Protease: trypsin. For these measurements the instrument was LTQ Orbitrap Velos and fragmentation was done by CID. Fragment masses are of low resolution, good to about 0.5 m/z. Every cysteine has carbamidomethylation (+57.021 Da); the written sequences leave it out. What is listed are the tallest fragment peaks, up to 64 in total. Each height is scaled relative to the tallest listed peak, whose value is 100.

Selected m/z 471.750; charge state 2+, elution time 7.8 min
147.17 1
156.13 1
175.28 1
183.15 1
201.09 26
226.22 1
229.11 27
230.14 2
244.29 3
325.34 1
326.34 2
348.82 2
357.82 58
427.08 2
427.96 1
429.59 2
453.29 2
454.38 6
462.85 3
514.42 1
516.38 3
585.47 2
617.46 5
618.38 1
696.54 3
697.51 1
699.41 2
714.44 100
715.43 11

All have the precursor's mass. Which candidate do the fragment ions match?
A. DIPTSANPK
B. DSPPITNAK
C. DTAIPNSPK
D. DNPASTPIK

A; DIPTSANPK.

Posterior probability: 99%
Peak annotations:
201.09  a2
229.11  b2
244.29  y2
357.82  y7^2
462.85  parent-H2O^2
516.38  y5
585.47  b6
617.46  y6
618.38  y6 13C
696.54  y7-H2O
699.41  b7
714.44  y7
715.43  y7 13C